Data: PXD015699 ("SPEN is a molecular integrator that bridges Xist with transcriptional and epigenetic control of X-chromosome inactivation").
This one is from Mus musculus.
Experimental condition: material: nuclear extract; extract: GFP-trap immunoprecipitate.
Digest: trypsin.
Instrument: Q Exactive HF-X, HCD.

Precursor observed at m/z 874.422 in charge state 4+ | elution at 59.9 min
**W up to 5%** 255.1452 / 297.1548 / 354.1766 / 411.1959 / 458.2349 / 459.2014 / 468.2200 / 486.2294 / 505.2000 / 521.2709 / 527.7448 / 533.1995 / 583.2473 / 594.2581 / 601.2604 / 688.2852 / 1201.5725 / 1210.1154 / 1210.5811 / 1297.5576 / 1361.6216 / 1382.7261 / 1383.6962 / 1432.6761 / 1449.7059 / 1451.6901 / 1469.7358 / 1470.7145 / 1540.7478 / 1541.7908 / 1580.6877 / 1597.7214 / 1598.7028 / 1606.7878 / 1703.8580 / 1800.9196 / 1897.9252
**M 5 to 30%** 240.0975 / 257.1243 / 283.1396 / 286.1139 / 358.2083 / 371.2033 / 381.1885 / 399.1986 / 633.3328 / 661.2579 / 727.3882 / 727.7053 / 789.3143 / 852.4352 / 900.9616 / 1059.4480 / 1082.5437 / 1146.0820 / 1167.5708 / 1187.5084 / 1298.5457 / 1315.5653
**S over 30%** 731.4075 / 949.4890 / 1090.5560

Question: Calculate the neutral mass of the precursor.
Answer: A neutral mass of 3493.659 Da follows from (m/z − 1.00728) × 4.

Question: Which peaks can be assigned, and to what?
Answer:
  358.2083 y4
  521.2709 y5
  731.4075 y7
  1382.7261 y12
  1703.8580 y15
  852.4352 y15++
  1800.9196 y16
  900.9616 y16++
  949.4890 y17++
  633.3328 y17+++
  1090.5560 y20++
  286.1139 b5
  399.1986 b6
  486.2294 b7
  601.2604 b8
  688.2852 b9
  1059.4480 b12
  1187.5084 b13
  1315.5653 b14
  1146.0820 y21-NH3++
  381.1885 b6-H2O
  468.2200 b7-H2O
  583.2473 b8-H2O
  1297.5576 b14-H2O
  1298.5457 b14-NH3
  1580.6877 b17-NH3
  371.2033 a6
  458.2349 a7
  257.1243 int(QQ)
  283.1396 int(QPG)
  354.1766 int(QQP)
  411.1959 int(QQPG)
  459.2014 int(SGWQ)

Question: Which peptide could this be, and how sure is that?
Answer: {"GGGGGISDSGWQQQPGQPPPHSTWNHLPLYGGPK": 0.99}

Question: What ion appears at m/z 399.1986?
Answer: Peak m/z 399.1986 -> b6: the first 6 residues (GGGGGI), charge 1+.